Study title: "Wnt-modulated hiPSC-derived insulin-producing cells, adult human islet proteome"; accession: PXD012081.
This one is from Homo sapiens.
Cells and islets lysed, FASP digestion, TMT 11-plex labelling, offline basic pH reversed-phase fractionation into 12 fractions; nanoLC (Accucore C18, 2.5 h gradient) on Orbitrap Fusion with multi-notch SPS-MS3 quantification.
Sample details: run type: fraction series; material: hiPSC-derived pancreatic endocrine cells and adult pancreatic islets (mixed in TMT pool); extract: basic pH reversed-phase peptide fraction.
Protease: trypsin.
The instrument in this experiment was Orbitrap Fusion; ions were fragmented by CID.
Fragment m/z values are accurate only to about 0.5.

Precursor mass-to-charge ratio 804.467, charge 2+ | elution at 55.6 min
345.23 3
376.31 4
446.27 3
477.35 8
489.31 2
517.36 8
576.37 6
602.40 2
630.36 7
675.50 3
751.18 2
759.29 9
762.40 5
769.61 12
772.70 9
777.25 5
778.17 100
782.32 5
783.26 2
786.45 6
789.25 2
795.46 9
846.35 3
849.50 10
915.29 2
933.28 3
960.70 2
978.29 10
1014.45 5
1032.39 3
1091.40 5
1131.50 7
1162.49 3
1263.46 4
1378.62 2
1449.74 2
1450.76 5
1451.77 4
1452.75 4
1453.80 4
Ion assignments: 849.50 y6, 978.29 y7, 759.29 b5, 795.46 prec-H2O^2, 477.35 y2, 517.36 b3, 630.36 b4, 1131.50 b9, 576.37 y3, 1091.40 y8, 762.40 y5, 1014.45 b8-H2O, 1263.46 y10, 376.31 y1, 1162.49 y9, 1032.39 b8, 446.27 b2, 846.35 b6, 345.23 b1, 933.28 b7, 675.50 y4, 915.29 b7-H2O, 489.31 a3
Rank 1: (+229.16)-DTAIESSVVTK(+229.16) - 99%
PTMs: a TMT 6/10/11-plex tag on the N-terminus and a TMT 6/10/11-plex tag on K11
Formula: C64[13C]8H124N14[15N]2O24
Matched intensity: 42%
Species: Homo sapiens
Measured neutral mass: 1606.919 Da